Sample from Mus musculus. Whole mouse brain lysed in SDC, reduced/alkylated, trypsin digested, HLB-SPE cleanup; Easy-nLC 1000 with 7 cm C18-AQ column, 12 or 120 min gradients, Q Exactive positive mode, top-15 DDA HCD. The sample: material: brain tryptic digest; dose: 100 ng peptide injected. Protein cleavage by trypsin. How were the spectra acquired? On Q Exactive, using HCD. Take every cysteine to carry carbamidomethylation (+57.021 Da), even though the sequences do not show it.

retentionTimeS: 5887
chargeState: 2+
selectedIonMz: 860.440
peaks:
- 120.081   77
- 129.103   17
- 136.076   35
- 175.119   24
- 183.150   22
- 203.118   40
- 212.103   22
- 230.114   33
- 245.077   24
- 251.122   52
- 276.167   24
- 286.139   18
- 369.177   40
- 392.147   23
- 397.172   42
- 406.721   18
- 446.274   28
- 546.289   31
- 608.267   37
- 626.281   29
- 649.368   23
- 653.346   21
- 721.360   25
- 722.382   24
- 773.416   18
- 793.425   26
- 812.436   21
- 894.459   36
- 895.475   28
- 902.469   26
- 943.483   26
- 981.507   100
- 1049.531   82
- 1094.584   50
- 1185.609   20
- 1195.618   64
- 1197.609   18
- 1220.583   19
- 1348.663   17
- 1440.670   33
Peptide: (pyro)-QADVQTLSTAFEAVTR
Assignment confidence: very strong
Mods: cyclisation to pyroglutamate on the N-terminus; Monoisotopic mass: 1718.8475 Da; Intensity explained: 55%; Cleavages seen: 10 of 15; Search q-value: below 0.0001; From protein: Membrane-associated phosphatidylinositol transfer protein 1 (Pitpnm1, O35954); Organism: Mus musculus; Residues whose order the peaks leave open: Q1-V4, F11-E12, A13-V14
Identified fragments:
  981.51 y9
  120.08 immonium F
  1195.62 y11
  1094.58 y10
  397.17 b4
  369.18 a4
  608.27 b6-H2O
  894.46 y8
  230.11 int QT
  626.28 b6
  446.27 y4
  793.43 y7
  721.36 b7-H2O
  722.38 y6
  175.12 y1
  276.17 y2
  212.10 int QT-H2O
  653.35 y12-H2O^2
  286.14 int ADV